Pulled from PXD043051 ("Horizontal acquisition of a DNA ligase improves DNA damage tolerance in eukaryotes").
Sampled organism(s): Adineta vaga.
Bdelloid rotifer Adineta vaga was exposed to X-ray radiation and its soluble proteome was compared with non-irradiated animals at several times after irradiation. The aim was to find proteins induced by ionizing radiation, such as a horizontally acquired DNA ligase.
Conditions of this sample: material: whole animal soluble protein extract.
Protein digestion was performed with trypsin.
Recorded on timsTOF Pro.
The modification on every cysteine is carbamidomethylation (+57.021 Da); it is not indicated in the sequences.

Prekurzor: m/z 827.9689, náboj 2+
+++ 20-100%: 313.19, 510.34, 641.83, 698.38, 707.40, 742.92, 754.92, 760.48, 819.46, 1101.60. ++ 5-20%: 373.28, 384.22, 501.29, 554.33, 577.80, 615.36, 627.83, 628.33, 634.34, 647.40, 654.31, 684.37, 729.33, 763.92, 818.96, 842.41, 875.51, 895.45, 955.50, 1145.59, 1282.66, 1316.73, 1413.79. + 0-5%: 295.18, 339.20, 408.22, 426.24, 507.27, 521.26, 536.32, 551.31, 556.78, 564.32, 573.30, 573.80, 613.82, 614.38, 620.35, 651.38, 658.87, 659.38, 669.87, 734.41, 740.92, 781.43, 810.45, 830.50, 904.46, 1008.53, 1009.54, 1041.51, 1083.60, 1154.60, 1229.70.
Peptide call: GLAPSKPEDLHHLIK, probability 99%
Mass error: +1.8 ppm | Share of listed intensity explained: 82% | Bond coverage: 13 of 14 | Measured neutral mass: 1653.923 Da
Fragment assignments: 373.28 y3, 510.34 y4, 647.40 y5, 760.48 y6, 875.51 y7, 1101.60 y9, 551.31 y9++, 1229.70 y10, 615.36 y10++, 1316.73 y11, 658.87 y11++, 1413.79 y12, 707.40 y12++, 742.92 y13++, 339.20 b4, 426.24 b5, 554.33 b6, 651.38 b7, 895.45 b9, 1008.53 b10, 1145.59 b11, 573.30 b11++, 1282.66 b12, 641.83 b12++, 698.38 b13++, 754.92 b14++, 1083.60 y9-H2O, 734.41 y13-NH3++, 408.22 b5-H2O, 536.32 b6-H2O, 818.96 prec-H2O++, 819.46 prec-NH3++, 295.18 int(PSK-H2O), 313.19 int(PSK), 384.22 int(APSK), 501.29 int(LHHL), 654.31 int(PSKPED), 729.33 int(PEDLHH)